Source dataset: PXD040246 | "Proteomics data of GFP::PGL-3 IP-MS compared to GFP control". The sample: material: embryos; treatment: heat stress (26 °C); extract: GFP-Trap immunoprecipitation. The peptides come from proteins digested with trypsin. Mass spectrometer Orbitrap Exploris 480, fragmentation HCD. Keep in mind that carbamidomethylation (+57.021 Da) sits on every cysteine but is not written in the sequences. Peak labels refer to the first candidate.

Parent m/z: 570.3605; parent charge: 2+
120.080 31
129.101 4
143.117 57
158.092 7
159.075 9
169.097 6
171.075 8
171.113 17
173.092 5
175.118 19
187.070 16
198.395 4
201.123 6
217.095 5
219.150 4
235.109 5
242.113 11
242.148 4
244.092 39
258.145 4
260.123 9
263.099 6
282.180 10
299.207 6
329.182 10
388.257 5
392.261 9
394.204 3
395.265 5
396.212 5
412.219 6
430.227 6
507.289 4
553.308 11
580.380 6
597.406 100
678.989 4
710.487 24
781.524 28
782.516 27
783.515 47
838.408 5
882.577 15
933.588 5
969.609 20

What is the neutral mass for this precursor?
The m/z less the proton mass (1.00728), all multiplied by 2, is 1138.706 Da.

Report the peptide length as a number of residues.
Its length is 11 residues.

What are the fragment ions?
y5 = 597.41 | a2 = 143.12 | y7 = 781.52 | y6 = 710.49 | y9 = 969.61 | y1 = 175.12 | b2 = 171.11 | y8 = 882.58 | internal STA-H2O = 242.11 | internal AIP = 282.18 | internal STA = 260.12 | y1-NH3 = 158.09 | b5 = 430.23 | y5++ = 299.21 | b5-H2O = 412.22 | y5-NH3 = 580.38 | internal LS = 201.12 | internal TA = 173.09 | internal AIPL = 395.27 | b3 = 258.15

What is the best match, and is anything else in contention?
GLSTAIPLIVR 99%

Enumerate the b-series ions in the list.
b2, b3 and b5.

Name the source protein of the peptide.
SNF-related serine/threonine-protein kinase (CELE_ZK524.4, G5EFV2), residues 285 to 295.

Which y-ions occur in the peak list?
y1, y5, y6, y7, y8 and y9.